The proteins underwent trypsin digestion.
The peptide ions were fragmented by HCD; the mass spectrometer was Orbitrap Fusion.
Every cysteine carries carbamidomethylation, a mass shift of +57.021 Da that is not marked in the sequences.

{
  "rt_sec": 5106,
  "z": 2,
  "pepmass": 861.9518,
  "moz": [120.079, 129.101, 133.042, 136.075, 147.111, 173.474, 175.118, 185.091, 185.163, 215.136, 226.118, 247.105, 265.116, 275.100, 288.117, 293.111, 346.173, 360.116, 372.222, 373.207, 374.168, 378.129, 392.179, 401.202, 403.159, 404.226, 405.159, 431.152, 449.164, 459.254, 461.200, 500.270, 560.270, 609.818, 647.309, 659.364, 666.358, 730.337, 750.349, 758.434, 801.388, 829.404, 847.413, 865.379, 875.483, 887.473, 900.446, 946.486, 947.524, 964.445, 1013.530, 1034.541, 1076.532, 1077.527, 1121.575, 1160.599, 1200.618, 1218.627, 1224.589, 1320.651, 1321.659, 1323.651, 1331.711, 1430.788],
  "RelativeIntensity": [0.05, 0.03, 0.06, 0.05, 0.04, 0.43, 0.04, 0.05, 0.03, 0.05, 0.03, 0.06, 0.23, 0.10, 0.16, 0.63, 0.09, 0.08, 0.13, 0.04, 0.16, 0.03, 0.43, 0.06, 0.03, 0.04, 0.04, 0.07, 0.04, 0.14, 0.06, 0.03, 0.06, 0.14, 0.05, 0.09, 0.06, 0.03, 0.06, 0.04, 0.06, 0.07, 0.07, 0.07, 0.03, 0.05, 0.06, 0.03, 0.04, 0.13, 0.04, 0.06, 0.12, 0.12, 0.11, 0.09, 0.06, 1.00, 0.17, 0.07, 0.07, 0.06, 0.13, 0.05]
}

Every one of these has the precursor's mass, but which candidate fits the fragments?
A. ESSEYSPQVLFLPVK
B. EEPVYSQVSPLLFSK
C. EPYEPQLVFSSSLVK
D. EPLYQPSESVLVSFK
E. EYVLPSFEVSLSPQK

Option: E; peptide: EYVLPSFEVSLSPQK. Matched b and y fragment ions: 1 for A, 1 for B, 1 for C, 1 for D and 15 for E.

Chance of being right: 99%
Assigned peaks: 1218.627 (y11+); 293.111 (b2+); 392.179 (b3+); 265.116 (a2+); 374.168 (b3-H2O+); 609.818 (y11++); 459.254 (y4+); 372.222 (y3+); 1331.711 (y12+); 1121.575 (y10+); 275.100 (b2-H2O+); 659.364 (y6+); 666.358 (y12++); 1034.541 (y9+); 461.200 (internal-PSFE); 1200.618 (y11-H2O+); 560.270 (internal-PSFEV); 120.079 (immonium F); 136.075 (immonium Y); 1430.788 (y13+); 887.473 (y8+); 185.091 (internal-PS); 758.434 (y7+); 147.111 (y1+); 129.101 (y1-H2O+); 226.118 (internal-PQ)
Another precursor seems to contribute: TADIVFLVDGSM(+15.99)NLGR [z=2] - 175.118 (y1+); 288.117 (b3+); 401.202 (b4+); 500.270 (b5+); 750.349 (y7+); 865.379 (y8+); 964.445 (y9+); 1077.527 (y10+); 1224.589 (y11+)